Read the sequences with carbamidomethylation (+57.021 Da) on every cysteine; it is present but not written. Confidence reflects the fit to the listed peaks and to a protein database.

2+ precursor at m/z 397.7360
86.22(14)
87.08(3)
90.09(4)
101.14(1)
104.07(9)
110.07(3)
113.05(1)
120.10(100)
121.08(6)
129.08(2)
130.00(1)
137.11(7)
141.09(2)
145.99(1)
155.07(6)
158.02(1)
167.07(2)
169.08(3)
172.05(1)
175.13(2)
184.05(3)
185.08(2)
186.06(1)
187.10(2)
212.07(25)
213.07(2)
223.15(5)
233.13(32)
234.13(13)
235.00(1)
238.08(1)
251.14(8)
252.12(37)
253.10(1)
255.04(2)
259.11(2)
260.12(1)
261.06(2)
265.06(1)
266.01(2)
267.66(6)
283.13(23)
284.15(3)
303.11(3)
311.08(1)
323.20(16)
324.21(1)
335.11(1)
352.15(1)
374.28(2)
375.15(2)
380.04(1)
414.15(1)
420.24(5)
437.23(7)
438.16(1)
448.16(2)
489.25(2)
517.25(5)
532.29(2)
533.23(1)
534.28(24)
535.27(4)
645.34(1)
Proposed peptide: FLPNAPK[Label:13C(6)15N(2)]
Est. probability: 0.99
Mods: a heavy SILAC label on K7; Theoretical neutral mass: 793.4578 Da; Observed mass: 793.457 Da; Residues whose order the peaks leave open: F1-L2
Explained peaks:
86.22(14) immonium L/I
87.08(3) n/a
90.09(4) n/a
101.14(1) n/a
104.07(9) n/a
110.07(3) n/a
113.05(1) n/a
120.10(100) n/a
121.08(6) n/a
129.08(2) n/a
130.00(1) n/a
137.11(7) y1-H2O
141.09(2) n/a
145.99(1) n/a
155.07(6) y1
158.02(1) n/a
167.07(2) n/a
169.08(3) n/a
172.05(1) n/a
175.13(2) n/a
184.05(3) n/a
185.08(2) n/a
186.06(1) n/a
187.10(2) n/a
212.07(25) n/a
213.07(2) n/a
223.15(5) n/a
233.13(32) a2
234.13(13) n/a
235.00(1) n/a
238.08(1) n/a
251.14(8) n/a
252.12(37) y2
253.10(1) n/a
255.04(2) n/a
259.11(2) n/a
260.12(1) n/a
261.06(2) n/a
265.06(1) n/a
266.01(2) n/a
267.66(6) y5++
283.13(23) n/a
284.15(3) n/a
303.11(3) n/a
311.08(1) n/a
323.20(16) y3
324.21(1) n/a
335.11(1) n/a
352.15(1) n/a
374.28(2) n/a
375.15(2) n/a
380.04(1) n/a
414.15(1) n/a
420.24(5) y4-NH3
437.23(7) y4
438.16(1) y4 iso1
448.16(2) n/a
489.25(2) n/a
517.25(5) y5-NH3
532.29(2) n/a
533.23(1) n/a
534.28(24) y5
535.27(4) y5 iso1
645.34(1) n/a

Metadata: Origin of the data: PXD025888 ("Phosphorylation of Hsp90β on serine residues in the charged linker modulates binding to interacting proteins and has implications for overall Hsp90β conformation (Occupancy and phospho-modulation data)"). The analysed material came from Homo sapiens. The mass spectrometer used for acquisition was Orbitrap Fusion. Fragment masses are of low resolution, good to about 0.5 m/z.